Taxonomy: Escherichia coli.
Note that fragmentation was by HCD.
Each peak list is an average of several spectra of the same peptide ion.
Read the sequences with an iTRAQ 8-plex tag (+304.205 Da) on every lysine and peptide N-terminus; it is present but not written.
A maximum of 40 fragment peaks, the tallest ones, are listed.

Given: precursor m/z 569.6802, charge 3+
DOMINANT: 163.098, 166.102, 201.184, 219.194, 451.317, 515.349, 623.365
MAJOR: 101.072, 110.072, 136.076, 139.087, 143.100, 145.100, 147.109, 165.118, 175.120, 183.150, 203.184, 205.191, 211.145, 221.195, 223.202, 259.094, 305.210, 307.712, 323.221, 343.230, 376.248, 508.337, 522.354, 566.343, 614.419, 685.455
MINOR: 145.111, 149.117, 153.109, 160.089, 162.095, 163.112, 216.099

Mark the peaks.
451.317 (y1 +K) | 566.343 (y2 +D) | 623.365 (y3 +G) | 515.349 (b2 +PI) | 614.419 (b3 +V) | 685.455 (b4 +A) | 101.072 (immonium Q) | 305.210 (cleaved tag)

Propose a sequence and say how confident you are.
1. PIVASQAIGDK (confidence 0.99)